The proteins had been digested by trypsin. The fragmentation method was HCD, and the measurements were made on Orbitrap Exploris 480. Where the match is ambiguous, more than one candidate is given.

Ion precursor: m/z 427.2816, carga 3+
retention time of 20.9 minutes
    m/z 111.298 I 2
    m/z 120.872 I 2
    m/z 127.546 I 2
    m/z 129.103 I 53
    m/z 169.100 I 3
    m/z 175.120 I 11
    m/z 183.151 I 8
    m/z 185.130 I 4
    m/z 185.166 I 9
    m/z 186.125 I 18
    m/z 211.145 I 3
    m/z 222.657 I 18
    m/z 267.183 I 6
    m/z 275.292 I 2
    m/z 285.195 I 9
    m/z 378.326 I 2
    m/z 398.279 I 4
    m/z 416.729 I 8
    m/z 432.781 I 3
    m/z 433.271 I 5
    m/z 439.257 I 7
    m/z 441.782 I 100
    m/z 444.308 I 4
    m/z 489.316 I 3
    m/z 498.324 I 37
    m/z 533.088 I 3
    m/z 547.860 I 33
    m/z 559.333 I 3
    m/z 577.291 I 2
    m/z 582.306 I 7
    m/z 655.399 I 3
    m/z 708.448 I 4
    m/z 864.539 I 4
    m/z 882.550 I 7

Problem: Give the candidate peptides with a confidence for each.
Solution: GKVIPIIDLRR
Conf.: 0.99

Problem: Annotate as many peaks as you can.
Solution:
169.100 → b2-17
175.120 → y1
183.151 → int IP-28
186.125 → b2
211.145 → int IP
222.657 → y3(2+)
267.183 → b3-18
285.195 → b3
398.279 → b4
432.781 → y7-18(2+)
433.271 → y7-17(2+)
439.257 → int PIID
441.782 → y7(2+)
444.308 → y3
489.316 → y8-18(2+)
498.324 → y8(2+)
547.860 → y9(2+)
559.333 → y4
708.448 → int PIIDLR
864.539 → y7-18
882.550 → y7

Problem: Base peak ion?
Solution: The signal at m/z 441.782 corresponds to y7(2+), namely the last 7 residues (PIIDLRR), charge 2+.

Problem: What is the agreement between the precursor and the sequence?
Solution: The theoretical m/z is 427.2785, which gives an error of +7.3 ppm.

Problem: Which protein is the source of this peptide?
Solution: Chemotaxis protein CheW (C3Y92_09935, A0A4P6HLF8, Solidesulfovibrio carbinolicus), residues 59 to 69.

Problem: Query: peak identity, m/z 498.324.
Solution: mz=498.324; ion=y8(2+); description=the last 8 residues (IPIIDLRR), charge 2+